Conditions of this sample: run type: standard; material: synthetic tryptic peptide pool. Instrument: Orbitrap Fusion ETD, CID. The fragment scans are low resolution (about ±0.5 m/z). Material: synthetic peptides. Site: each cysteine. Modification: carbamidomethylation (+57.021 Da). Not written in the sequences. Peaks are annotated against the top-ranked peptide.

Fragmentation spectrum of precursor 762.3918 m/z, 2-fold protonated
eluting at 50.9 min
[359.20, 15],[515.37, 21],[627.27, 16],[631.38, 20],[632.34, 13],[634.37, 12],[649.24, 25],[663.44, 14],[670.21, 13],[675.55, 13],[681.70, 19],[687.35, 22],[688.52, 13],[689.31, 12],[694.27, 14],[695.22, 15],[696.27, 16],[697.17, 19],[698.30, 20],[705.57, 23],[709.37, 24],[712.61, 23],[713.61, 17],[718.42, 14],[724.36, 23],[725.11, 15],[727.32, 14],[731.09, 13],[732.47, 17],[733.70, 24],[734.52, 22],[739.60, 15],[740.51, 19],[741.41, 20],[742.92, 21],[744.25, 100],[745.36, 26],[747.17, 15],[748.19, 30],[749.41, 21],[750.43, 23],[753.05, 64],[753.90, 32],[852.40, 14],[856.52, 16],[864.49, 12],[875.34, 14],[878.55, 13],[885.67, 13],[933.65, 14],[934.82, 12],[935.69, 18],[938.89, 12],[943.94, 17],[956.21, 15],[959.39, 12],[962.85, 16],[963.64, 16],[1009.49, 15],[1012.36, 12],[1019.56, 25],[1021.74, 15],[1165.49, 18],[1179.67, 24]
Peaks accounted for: 359.20 is y3 | 515.37 is y5 | 741.41 is y7 | 753.05 is parent-H2O^2 | 856.52 is y8 | 1009.49 is b9 | 1019.56 is y9 | 1165.49 is b11 | 1179.67 is y10
Leading candidate: SDAACYDLLGVLVK
Reliability: 0.99
PTMs: only the fixed ones
Chemical formula: C67H110N16O22S
Theoretical neutral mass: 1522.7701 Da
Matched intensity: 18%
Bond coverage: 6 of 13
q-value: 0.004
Neutral mass: 1522.769 Da
Peptide ends: one end was not made by the enzyme
Order taken from the database: S1-A4, G10-V11, L12-K14